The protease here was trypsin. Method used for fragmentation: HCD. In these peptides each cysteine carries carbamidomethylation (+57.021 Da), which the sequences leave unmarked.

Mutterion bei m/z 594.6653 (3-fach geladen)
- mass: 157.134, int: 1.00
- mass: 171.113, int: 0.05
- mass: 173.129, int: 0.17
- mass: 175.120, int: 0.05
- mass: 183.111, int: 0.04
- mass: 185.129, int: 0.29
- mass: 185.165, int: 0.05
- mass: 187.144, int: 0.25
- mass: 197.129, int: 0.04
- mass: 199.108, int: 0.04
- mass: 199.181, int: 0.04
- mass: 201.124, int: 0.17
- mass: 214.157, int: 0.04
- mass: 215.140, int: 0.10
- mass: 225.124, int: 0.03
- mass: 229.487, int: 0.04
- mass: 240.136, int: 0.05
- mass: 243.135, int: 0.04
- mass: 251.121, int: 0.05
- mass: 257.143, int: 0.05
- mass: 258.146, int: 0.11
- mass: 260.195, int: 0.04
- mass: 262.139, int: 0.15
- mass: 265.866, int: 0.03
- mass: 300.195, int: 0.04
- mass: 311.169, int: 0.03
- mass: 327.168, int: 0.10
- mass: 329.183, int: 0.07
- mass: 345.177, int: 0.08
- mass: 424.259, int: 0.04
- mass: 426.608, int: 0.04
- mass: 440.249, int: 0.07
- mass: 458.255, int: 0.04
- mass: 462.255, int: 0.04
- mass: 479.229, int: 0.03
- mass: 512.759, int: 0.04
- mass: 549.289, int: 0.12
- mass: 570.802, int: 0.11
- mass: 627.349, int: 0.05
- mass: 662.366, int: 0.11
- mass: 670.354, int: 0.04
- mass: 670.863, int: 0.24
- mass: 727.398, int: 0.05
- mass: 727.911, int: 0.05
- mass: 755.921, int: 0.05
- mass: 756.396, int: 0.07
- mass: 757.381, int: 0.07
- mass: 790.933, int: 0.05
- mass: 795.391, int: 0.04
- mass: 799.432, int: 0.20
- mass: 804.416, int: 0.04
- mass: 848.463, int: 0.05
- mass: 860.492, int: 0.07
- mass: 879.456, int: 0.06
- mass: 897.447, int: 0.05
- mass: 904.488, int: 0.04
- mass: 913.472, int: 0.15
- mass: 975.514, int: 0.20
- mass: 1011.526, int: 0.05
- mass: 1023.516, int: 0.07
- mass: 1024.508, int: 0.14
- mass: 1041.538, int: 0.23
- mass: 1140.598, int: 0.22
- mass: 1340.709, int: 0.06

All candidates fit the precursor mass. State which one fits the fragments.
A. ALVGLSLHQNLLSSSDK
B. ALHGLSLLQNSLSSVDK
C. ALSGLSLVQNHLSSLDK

Choice C (ALSGLSLVQNHLSSLDK).

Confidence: very high
Annotated peaks: 262.14 -> y2, 462.26 -> y4, 549.29 -> y5, 662.37 -> y6, 799.43 -> y7, 913.47 -> y8, 1041.54 -> y9, 1140.60 -> y10, 570.80 -> y10++, 627.35 -> y11++, 1340.71 -> y12, 670.86 -> y12++, 727.40 -> y13++, 755.92 -> y14++, 185.13 -> b2, 329.18 -> b4, 1023.52 -> y9-H2O, 1024.51 -> y9-NH3, 512.76 -> y9-NH3++, 311.17 -> b4-H2O, 424.26 -> b5-H2O, 157.13 -> a2, 171.11 -> internal GL, 173.13 -> internal LS-CO, 183.11 -> internal LS-H2O, 201.12 -> internal LS, 240.14 -> internal LSG-H2O, 258.15 -> internal LSG, 345.18 -> internal SGLS